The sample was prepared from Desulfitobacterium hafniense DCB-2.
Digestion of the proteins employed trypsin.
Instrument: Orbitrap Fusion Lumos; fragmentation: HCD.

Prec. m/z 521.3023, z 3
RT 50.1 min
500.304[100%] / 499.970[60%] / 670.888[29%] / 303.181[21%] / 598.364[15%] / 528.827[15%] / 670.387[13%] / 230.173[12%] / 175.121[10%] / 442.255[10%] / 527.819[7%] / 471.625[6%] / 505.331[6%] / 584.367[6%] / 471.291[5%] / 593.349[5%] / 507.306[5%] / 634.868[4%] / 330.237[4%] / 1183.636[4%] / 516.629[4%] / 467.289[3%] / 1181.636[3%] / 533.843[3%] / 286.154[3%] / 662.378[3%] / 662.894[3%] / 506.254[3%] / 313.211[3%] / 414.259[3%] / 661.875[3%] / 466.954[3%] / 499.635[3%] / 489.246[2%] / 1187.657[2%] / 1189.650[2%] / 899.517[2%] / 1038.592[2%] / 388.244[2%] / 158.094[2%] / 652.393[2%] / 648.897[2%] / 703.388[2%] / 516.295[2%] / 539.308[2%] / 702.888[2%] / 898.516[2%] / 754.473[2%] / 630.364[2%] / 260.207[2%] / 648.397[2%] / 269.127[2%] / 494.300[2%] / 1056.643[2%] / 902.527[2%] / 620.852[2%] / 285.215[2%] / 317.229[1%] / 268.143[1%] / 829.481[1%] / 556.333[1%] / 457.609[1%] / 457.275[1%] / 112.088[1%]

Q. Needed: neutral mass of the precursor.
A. Neutral mass: 1560.885 Da; formula: (m/z − 1.00728) × 3.

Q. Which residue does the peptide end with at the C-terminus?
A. Arginine, i.e. R.

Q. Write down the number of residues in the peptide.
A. It contains 9 residues.

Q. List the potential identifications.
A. {"[TMT6plex]-M[Oxidation]EPIK[TMT6plex]GEQR": "99%"}

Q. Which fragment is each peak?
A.
112.09  imm R-NH3
158.09  y1-NH3
175.12  y1
230.17  intact tag
286.15  y2-NH3
303.18  y2
442.26  b2-CH4SO
471.29  y6-H2O++
489.25  y4
499.97  precursor-CH4SO+++
500.30  precursor-CH4SO+++ iso1
506.25  b2
528.83  y7++
539.31  b3-CH4SO
593.35  y8++
630.36  b7++
652.39  b4-CH4SO
829.48  y5-NH3
1056.64  y7

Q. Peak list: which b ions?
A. b2 and b7.

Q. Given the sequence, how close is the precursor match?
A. Theoretical m/z 521.2973; mass error +9.7 ppm.

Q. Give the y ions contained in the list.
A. y1, y2, y4, y7 and y8.

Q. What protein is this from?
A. ATP-dependent 6-phosphofructokinase (pfkA, B8FUE2), residues 1 to 9.